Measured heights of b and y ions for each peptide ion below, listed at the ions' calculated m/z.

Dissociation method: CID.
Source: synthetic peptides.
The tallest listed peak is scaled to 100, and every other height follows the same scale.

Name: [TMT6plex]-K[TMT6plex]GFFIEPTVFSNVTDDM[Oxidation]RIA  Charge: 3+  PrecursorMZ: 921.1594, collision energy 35
359.2401=2% (y3) | 396.2626=9% (b3 2+) | 469.7968=20% (b4 2+) | 506.2755=22% (y4) | 525.7479=2% (y9 2+) | 526.3389=33% (b5 2+)
569.2639=2% (y10 2+) | 587.4281=4% (b1) | 590.8602=100% (b6 2+) | 621.3025=13% (y5) | 639.3865=18% (b7 2+) | 644.4496=2% (b2)
689.9104=31% (b8 2+) | 736.3294=11% (y6) | 739.4446=73% (b9 2+) | 791.5180=22% (b3) | 812.9788=58% (b10 2+) | 837.3771=33% (y7)
855.9038=7% (y15 2+) | 856.4948=33% (b11 2+) | 936.4455=9% (y8) | 938.5864=13% (b4) | 963.0505=51% (b13 2+) | 985.9800=9% (y17 2+)
1013.5743=16% (b14 2+) | 1050.4884=16% (y9) | 1051.6704=29% (b5) | 1071.0878=33% (b15 2+) | 1128.6013=67% (b16 2+) | 1137.5205=29% (y10)
1180.7130=64% (b6) | 1284.5889=31% (y11) | 1378.8135=4% (b8) | 1383.6573=4% (y12) | 1477.8820=7% (b9) | 1581.7577=18% (y14)
1710.8003=2% (y15) | 1711.9823=2% (b11)

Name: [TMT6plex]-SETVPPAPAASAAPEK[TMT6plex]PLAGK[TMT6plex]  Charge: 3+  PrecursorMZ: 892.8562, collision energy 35
309.2128=2% (y4 2+) | 317.2022=2% (b1) | 376.2757=2% (y1) | 433.2972=4% (y2) | 446.2448=9% (b2) | 504.3343=4% (y3)
536.3682=12% (y6 2+) | 547.2925=27% (b3) | 600.8895=1% (y7 2+) | 617.4184=2% (y4) | 646.3609=72% (b4) | 649.4158=45% (y8 2+)
684.9344=9% (y9 2+) | 714.4711=23% (y5) | 720.4529=5% (y10 2+) | 743.4137=3% (b5) | 763.9689=6% (y11 2+) | 799.4875=4% (y12 2+)
840.4664=3% (b6) | 911.5035=16% (b7) | 919.0510=4% (y15 2+) | 967.5774=11% (y16 2+) | 982.0486=11% (b16 2+) | 1016.1038=100% (y17 2+)
1065.6379=5% (y18 2+) | 1071.7290=3% (y6) | 1079.5934=1% (b9) | 1087.1171=2% (b18 2+) | 1116.1619=4% (y19 2+) | 1122.6356=3% (b19 2+)
1150.6306=2% (b10) | 1151.1464=1% (b20 2+) | 1180.6831=1% (y20 2+) | 1200.7716=1% (y7) | 1297.8243=26% (y8) | 1308.6997=3% (b12)
1368.8615=6% (y9) | 1379.7368=7% (b13) | 1439.8987=2% (y10) | 1526.9307=2% (y11) | 1605.8322=2% (b15) | 1766.0576=1% (y14)

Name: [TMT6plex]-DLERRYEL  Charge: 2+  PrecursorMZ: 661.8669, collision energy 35
345.1971=26% (b1) | 368.7086=8% (y5 2+) | 372.2161=1% (b4 2+) | 424.2078=4% (y3) | 433.2299=20% (y6 2+) | 450.2667=8% (b5 2+)
458.2812=4% (b2) | 489.7720=37% (y7 2+) | 531.7983=11% (b6 2+) | 580.3090=8% (y4) | 587.3238=58% (b3) | 596.3196=100% (b7 2+)
736.4100=33% (y5) | 743.4249=4% (b4) | 865.4526=4% (y6) | 978.5367=16% (y7)

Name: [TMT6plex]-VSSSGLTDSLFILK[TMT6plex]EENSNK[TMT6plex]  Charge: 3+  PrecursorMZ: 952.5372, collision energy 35
329.2386=13% (b1) | 376.2757=18% (y1) | 416.2707=10% (b2) | 475.2430=3% (y6 2+) | 490.3187=9% (y2) | 503.3027=10% (b3)
577.3507=18% (y3) | 590.3347=8% (b4) | 647.3562=14% (b5) | 653.8720=18% (y7 2+) | 691.3936=25% (y4) | 710.4140=26% (y8 2+)
760.4402=17% (b6) | 766.9561=23% (y9 2+) | 820.4362=31% (y5) | 840.4902=22% (y10 2+) | 861.4879=4% (b7) | 897.0323=12% (y11 2+)
940.5483=75% (y12 2+) | 976.5148=71% (b8) | 998.0618=9% (y13 2+) | 1018.5876=36% (b15 2+) | 1048.5856=23% (y14 2+) | 1063.5469=10% (b9)
1083.1089=25% (b16 2+) | 1105.1277=6% (y15 2+) | 1133.6384=13% (y16 2+) | 1140.1304=30% (b17 2+) | 1176.6310=29% (b10) | 1177.1544=14% (y17 2+)
1183.6464=8% (b18 2+) | 1220.6704=32% (y18 2+) | 1240.6678=38% (b19 2+) | 1264.1864=100% (y19 2+) | 1306.7367=27% (y7) | 1323.6993=17% (b11)
1419.8208=22% (y8) | 1436.7834=16% (b12) | 1532.9048=12% (y9) | 1549.8674=12% (b13) | 1679.9733=4% (y10) | 1880.0894=4% (y12)

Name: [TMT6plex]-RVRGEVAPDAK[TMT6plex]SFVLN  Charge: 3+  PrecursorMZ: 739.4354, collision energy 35
321.2241=2% (b3 2+) | 349.7348=2% (b4 2+) | 386.2713=1% (b1) | 414.2561=9% (b5 2+) | 463.7903=4% (b6 2+) | 485.3397=3% (b2)
499.3088=11% (b7 2+) | 547.8352=3% (b8 2+) | 605.3487=100% (b9 2+) | 610.3478=2% (y9 2+) | 640.8672=2% (b10 2+) | 641.4409=3% (b3)
645.8664=2% (y10 2+) | 695.4006=30% (y11 2+) | 698.4623=2% (b4) | 863.0122=1% (b12 2+) | 916.0174=2% (y15 2+) | 936.5716=3% (y6)
986.0806=8% (b14 2+) | 997.6104=1% (b7) | 1007.6087=14% (y7) | 1042.6227=1% (b15 2+) | 1209.6902=2% (b9) | 1219.6884=2% (y9)

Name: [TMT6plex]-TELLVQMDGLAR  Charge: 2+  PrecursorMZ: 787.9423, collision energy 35
331.2179=8% (b1) | 416.2616=100% (y4) | 460.2605=34% (b2) | 531.2885=5% (y5) | 573.3445=38% (b3) | 662.3290=9% (y6)
686.4286=79% (b4) | 889.4560=29% (y8) | 913.5556=27% (b6) | 1002.5401=25% (y9) | 1044.5961=7% (b7) | 1115.6241=27% (y10)
1159.6230=79% (b8) | 1216.6445=8% (b9) | 1244.6667=14% (y11) | 1329.7285=6% (b10) | 1400.7656=7% (b11)

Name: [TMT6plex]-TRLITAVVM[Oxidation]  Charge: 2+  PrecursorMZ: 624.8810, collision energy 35
265.1216=8% (y2) | 364.1901=1% (y3) | 407.7710=2% (b5 2+) | 443.2896=11% (b6 2+) | 492.8238=52% (b7 2+) | 542.3580=100% (b8 2+)
600.4031=1% (b3) | 713.4871=4% (b4) | 814.5348=2% (b5) | 885.5719=7% (b6) | 984.6403=31% (b7) | 1083.7087=17% (b8)

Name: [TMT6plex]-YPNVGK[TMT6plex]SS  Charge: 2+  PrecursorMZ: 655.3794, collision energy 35
393.2336=36% (b1) | 459.2663=3% (y7 2+) | 490.2863=2% (b2) | 550.3398=2% (y3) | 559.3422=10% (b6 2+) | 602.8582=11% (b7 2+)
604.3292=4% (b3) | 607.3613=12% (y4) | 703.3976=5% (b4) | 706.4297=5% (y5) | 760.4191=3% (b5) | 820.4726=3% (y6)
917.5254=100% (y7)

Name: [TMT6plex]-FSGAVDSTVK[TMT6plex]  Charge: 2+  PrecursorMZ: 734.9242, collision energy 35
376.2757=30% (y1) | 377.2386=17% (b1) | 464.2707=9% (b2) | 475.3441=9% (y2) | 521.2921=9% (b3) | 576.3918=4% (y3)
592.3292=22% (b4) | 663.4238=100% (y4) | 691.3976=17% (b5) | 778.4508=22% (y5) | 806.4246=91% (b6) | 877.5192=13% (y6)
893.4566=9% (b7) | 948.5563=4% (y7) | 994.5043=9% (b8) | 1005.5778=13% (y8) | 1092.6099=26% (y9) | 1093.5728=26% (b9)